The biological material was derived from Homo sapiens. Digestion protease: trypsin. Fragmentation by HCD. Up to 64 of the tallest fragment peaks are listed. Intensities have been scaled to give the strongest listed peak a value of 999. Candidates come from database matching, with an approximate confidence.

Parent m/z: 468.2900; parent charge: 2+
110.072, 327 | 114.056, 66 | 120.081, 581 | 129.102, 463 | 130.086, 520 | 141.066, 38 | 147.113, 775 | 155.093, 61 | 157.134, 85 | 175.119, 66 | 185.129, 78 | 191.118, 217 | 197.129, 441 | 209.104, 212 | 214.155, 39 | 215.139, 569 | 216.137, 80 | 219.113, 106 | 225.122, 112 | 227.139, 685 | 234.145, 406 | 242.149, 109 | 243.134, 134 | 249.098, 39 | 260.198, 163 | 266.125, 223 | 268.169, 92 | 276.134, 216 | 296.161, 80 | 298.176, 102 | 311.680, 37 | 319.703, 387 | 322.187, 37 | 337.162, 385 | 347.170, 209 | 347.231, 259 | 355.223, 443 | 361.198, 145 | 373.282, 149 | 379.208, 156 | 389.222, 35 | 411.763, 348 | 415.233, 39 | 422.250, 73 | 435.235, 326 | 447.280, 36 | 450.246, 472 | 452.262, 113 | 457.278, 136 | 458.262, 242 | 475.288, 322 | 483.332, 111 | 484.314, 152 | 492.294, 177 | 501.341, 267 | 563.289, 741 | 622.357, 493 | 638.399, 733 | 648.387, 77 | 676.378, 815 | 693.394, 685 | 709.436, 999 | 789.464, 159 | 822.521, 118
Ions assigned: {"147.11": "y1 +K", "260.20": "y2 +I", "373.28": "y3 +L", "501.34": "y4 +Q", "638.40": "y5 +H", "319.70": "y5 2+", "709.44": "y6 +A", "355.22": "y6 2+", "822.52": "y7 +I", "411.76": "y7 2+", "114.06": "b1 +[+42.0106]-A", "227.14": "b2 +I", "298.18": "b3 +A", "435.24": "b4 +H", "563.29": "b5 +Q", "676.38": "b6 +L", "789.46": "b7 +I", "129.10": "y1-H2O", "130.09": "y1-NH3", "483.33": "y4-H2O", "484.31": "y4-NH3", "648.39": "a6", "157.13": "internal IA-CO", "185.13": "internal IA", "209.10": "internal AH", "214.16": "internal QL-CO", "242.15": "internal QL", "266.13": "internal HQ", "322.19": "internal IAH", "337.16": "internal AHQ", "379.21": "internal HQL", "450.25": "internal IAHQ", "492.29": "internal HQLI", "110.07": "imm(H)"}
Leading candidate: [+42.0106]-AIAHQLIK
Conf.: very high
PTMs: acetylation on the N-terminus; Elemental formula: C43H74N12O11; Bonds covered: 7 of 7; Source protein: NAD-capped RNA hydrolase NUDT12 (NUDT12, Q9BQG2); Position in protein: 446-453; Taxon: Homo sapiens